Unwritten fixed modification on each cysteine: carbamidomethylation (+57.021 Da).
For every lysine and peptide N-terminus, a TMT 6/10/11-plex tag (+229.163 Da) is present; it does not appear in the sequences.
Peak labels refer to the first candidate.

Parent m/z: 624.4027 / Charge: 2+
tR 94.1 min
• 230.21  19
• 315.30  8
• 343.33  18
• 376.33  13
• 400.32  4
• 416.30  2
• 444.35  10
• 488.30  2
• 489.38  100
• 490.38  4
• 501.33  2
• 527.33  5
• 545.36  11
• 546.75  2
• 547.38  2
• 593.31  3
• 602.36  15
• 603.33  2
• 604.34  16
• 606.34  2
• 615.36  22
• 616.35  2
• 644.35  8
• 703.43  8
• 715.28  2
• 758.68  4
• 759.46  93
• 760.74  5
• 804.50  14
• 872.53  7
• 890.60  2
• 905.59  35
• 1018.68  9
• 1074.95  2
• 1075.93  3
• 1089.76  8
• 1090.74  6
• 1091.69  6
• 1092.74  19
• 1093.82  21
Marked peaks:
mz,ion
376.33,y(1)+ +K
489.38,y(2)+ +L
604.34,y(3)+ +D
703.43,y(4)+ +V
804.50,y(5)+ +T
905.59,y(6)+ +T
343.33,b(1)+ +L
444.35,b(2)+ +T
545.36,b(3)+ +T
644.35,b(4)+ +V
759.46,b(5)+ +D
872.53,b(6)+ +L
527.33,b(3)-H2O+
315.30,a(1)+
416.30,a(2)+
615.36,precursor-H2O++
490.38,y(2)+ M+1
Best candidate: LTTVDLK
How sure: high, 99%
Modified residues: only the fixed ones | Molecular formula: C51[13C]8H104N10[15N]2O16 | Theoretical neutral mass: 1246.7902 Da | Intensity explained: 73% | Source protein: Narbonolide/10-deoxymethynolide synthase PikA1 (PAPYR_8948, A0ABQ8U9J5)

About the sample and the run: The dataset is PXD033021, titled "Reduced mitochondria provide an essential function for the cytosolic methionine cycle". The sample analysed here came from Paratrimastix pyriformis. Sample details: material: cells; tmt channels: differential centrifugation subcellular fractions (LOPIT). enzyme=trypsin. How were the spectra acquired? On Orbitrap Fusion, using CID. The fragment scans are low resolution (about ±0.5 m/z).